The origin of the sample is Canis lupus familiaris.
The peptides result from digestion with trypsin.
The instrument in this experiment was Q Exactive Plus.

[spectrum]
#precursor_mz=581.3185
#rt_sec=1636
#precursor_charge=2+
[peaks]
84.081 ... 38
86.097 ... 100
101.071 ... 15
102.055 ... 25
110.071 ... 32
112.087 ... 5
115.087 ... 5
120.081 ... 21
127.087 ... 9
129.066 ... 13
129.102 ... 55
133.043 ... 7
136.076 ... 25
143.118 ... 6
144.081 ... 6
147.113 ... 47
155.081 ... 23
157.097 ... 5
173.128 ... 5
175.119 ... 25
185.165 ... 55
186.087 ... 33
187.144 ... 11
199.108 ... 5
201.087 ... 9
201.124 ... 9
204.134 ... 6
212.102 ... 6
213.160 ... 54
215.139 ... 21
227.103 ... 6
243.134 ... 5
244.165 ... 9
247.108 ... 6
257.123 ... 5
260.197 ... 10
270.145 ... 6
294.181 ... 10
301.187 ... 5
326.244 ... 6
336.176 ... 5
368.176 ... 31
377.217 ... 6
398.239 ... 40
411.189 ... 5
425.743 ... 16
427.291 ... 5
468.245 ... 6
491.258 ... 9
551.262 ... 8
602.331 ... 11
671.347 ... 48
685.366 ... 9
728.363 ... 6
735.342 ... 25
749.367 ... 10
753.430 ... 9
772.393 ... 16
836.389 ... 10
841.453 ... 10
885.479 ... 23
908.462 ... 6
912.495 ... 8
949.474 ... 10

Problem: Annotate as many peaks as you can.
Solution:
m/z 175.119: y1
m/z 491.258: y5
m/z 735.342: y7
m/z 368.176: y7++
m/z 836.389: y8
m/z 949.474: y9
m/z 213.160: b2
m/z 326.244: b3
m/z 427.291: b4
m/z 671.347: y7-CH4SO
m/z 336.176: y7-CH4SO++
m/z 772.393: y8-CH4SO
m/z 885.479: y9-CH4SO
m/z 185.165: a2
m/z 86.097: imm. L/I
m/z 112.087: imm. R-NH3

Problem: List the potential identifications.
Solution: VLLTPM(+15.99)TAGSR
Match confidence: confident, 99%
Likely interfering peptide: GQAGVM(+15.99)GFPGPK/2 at m/z 581.29, with y1 147.113, b2 186.087, y2 244.165, b3 257.123, y3 301.187, y4 398.239, y6 602.331, y7 749.367